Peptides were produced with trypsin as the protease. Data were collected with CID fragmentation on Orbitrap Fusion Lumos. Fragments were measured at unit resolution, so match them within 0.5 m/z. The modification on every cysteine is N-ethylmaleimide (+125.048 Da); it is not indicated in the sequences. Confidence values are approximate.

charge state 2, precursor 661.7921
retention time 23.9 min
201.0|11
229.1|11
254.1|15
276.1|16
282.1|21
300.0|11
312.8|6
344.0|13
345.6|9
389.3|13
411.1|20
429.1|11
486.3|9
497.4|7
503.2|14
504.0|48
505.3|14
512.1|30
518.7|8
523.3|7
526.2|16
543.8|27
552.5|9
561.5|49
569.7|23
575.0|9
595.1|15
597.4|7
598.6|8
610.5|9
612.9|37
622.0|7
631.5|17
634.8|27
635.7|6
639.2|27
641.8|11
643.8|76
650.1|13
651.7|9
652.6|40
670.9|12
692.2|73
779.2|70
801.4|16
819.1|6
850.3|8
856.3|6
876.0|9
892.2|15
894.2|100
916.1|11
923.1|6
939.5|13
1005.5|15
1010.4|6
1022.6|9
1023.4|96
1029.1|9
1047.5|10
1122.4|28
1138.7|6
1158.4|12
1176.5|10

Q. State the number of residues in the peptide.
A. 12 residues long.

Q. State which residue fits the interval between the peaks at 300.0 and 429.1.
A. The step is 129.1; glutamate (E) has residue mass 129.0 and matches it.

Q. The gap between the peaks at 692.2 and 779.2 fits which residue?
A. Observed difference: 87.0. Matching residue: serine (S). Residue mass: 87.0.

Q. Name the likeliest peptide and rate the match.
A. {"EAVEDSGMDLEK": "99%"}

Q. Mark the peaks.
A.
b2 201.0
y2 276.1
b3-H2O 282.1
b3 300.0
y3 389.3
b4-H2O 411.1
b4 429.1
y4 504.0
y9^2+ 512.1
b5-H2O 526.2
y10^2+ 561.5
y11^2+ 597.4
p-H2O^2+ 652.6
y6 692.2
y7 779.2
b8 819.1
y8 894.2
b9-H2O 916.1
y9 1023.4
y10 1122.4
b11-H2O 1158.4
b11 or y11-NH3 1176.5

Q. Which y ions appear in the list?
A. y2, y3, y4, y6, y7, y8, y9, y10 and y11.

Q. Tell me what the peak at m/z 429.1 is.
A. m/z 429.1 corresponds to b4, i.e. the first 4 residues (EAVE), charge 1+.